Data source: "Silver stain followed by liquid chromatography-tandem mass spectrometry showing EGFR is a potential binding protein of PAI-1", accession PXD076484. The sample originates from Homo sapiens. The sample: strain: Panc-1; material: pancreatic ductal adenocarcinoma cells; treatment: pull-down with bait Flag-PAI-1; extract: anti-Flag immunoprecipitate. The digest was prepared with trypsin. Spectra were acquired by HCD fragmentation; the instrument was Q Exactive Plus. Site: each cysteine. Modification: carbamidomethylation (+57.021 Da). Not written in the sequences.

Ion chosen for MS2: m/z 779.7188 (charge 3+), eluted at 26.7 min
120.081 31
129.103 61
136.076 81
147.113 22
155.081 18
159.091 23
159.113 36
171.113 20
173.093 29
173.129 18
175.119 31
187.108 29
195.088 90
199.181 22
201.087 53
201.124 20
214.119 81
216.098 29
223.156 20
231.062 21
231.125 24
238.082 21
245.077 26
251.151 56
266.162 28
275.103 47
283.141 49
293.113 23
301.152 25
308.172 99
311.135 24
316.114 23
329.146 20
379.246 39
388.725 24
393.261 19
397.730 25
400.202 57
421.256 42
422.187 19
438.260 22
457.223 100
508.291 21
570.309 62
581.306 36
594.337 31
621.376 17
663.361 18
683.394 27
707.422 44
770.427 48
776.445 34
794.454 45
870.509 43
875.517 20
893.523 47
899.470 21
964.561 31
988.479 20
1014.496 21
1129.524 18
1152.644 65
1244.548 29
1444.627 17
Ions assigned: y3 = 400.202, y4 = 457.223, y5 = 570.309, y6 = 683.394, y7 = 770.427, y8 = 899.470, y9 = 1014.496, y10 = 1129.524, y11 = 1244.548, y13 = 1444.627, b2 = 266.162, b3 = 379.246, b5 = 594.337, b6 = 707.422, b7 = 794.454, b7(2+) = 397.730, b8 = 893.523, b9 = 964.561, b7-H2O = 776.445, b7-H2O(2+) = 388.725, b8-H2O = 875.517, b8-H2O(2+) = 438.260, internal LGH = 308.172, internal AED = 316.114, internal LLGH = 421.256
Top hit: KHISQISVAEDDDESLLGHLM
Match probability: 0.99
Runners-up: none in contention
Modifications: none
Elemental formula: C99H161N27O36S
Monoisotopic mass: 2336.1318 Da
Matched intensity: 42%
Cleavages seen: 16 of 20
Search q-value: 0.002
From protein: Adenosine 5'-monophosphoramidase HINT1 (HINT1, P49773)
Position in protein: 58-78
Species: Homo sapiens
Precursor neutral mass: 2336.135 Da
Residues the ladder does not order: K1-H2, S4-Q5, H19-M21